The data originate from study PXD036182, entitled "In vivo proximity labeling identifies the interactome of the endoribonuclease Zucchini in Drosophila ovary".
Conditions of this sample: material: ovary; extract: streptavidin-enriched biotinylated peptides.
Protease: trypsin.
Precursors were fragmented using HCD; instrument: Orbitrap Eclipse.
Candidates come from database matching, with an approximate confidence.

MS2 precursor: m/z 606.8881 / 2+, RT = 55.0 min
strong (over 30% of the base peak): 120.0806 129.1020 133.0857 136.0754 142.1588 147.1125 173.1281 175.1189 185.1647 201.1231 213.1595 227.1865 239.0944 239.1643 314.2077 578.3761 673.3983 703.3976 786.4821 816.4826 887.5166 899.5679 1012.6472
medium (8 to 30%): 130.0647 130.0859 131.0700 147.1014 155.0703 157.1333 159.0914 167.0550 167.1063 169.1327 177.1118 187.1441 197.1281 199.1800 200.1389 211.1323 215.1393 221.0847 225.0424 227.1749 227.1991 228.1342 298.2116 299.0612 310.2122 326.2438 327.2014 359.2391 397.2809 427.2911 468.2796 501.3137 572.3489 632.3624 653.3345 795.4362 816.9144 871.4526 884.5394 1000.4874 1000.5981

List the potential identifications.
SILLLTAGGVIR
Assignment confidence: high

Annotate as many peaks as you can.
y1 +R: 175.1189
y5: 501.3137
y6 +A: 572.3489
y7 +T: 673.3983
y8 +L: 786.4821
y9 +L: 899.5679
y10 +L: 1012.6472
b2 +SI: 201.1231
b3 +L: 314.2077
b4 +L: 427.2911
a2: 173.1281
int. GGVI: 327.2014
Apparently also in the isolation window: VLIAIALDGSLK, 2+, precursor 606.88. Ions: y1 147.1125, b2 213.1595, b3 326.2438, b4 397.2809, y6 632.3624, y7 703.3976, y8 816.4826, y9 887.5166, y10 1000.5981